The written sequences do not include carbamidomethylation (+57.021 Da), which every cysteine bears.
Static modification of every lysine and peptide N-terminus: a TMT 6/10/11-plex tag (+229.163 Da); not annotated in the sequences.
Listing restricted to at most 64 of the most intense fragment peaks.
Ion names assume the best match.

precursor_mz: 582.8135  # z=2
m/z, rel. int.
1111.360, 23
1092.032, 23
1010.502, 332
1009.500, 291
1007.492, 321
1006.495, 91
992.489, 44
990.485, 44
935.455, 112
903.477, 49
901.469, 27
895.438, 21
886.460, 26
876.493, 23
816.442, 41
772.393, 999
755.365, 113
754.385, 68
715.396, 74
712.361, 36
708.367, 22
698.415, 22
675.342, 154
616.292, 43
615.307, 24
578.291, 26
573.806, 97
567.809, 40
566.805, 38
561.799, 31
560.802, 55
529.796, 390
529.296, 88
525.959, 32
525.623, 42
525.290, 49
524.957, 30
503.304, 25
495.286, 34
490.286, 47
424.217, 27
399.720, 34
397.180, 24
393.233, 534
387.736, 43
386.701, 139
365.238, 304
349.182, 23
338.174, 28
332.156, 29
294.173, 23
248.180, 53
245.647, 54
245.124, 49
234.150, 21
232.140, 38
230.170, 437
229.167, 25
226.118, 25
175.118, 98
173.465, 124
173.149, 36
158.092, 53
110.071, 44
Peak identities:
158.09: y1-NH3+
175.12: y1+
226.12: int. PQ
230.17: intact tag
245.12: y2-NH3+
332.16: y3-NH3+
338.17: y6++
349.18: y3+
365.24: a1+
386.70: y7++
393.23: b1+
424.22: int. PPQT
490.29: b2+
573.81: precursor-H2O++
578.29: y5+
675.34: y6+
715.40: b4+
754.39: y7-H2O+
755.37: y7-NH3+
772.39: y7+
816.44: b5+
903.48: b6+
First choice: YPPQTSSR, probability 99%
Modifications: only the fixed ones; Theoretical neutral mass: 1163.6138 Da; Share of listed intensity explained: 54%; Backbone bonds with an ion: 7 of 7; Protein: Sulfhydryl oxidase (CTHT_0000090, G0RXR2); Residues: 150-157; Residues whose order the peaks leave open: none

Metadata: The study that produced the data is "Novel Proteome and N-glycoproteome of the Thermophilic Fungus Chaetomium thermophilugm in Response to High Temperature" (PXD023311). Material from Thermochaetoides thermophila was analysed. For digestion, trypsin was used. Recorded with HCD fragmentation (instrument: Q Exactive Plus).